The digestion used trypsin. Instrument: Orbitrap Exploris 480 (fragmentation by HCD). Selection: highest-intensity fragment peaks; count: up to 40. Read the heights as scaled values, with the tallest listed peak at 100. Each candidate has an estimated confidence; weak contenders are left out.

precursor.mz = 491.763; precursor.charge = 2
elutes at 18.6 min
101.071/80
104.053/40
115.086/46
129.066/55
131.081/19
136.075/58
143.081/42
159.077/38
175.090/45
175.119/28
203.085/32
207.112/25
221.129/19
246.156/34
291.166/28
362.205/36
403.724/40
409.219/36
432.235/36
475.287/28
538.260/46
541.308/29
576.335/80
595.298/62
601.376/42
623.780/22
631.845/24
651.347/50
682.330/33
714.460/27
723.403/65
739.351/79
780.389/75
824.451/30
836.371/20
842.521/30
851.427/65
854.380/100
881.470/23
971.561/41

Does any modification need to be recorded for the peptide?
No modification to report.

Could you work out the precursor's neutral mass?
By the relation M = (m/z − 1.00728) × 2, M is 981.511 Da.

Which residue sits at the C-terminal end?
K, that is, lysine.

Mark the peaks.
291.166  y(3)
362.205  y(4)
475.287  y(5)
576.335  y(6)
723.403  y(7)
824.451  y(8)
881.470  y(9)
159.077  b(2)
403.724  y(8)-H2O++
432.235  y(9)-H2O++
131.081  a(2)

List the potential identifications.
1) TGTFTLASGK 99%
Looks chimeric with: GADGSWYAR, charge 2, m/z 491.72; its peaks: b(2) 129.066, y(1) 175.119, y(2) 246.156, y(3) 409.219, y(4) 595.298, y(5) 682.330, y(6) 739.351, y(7) 854.380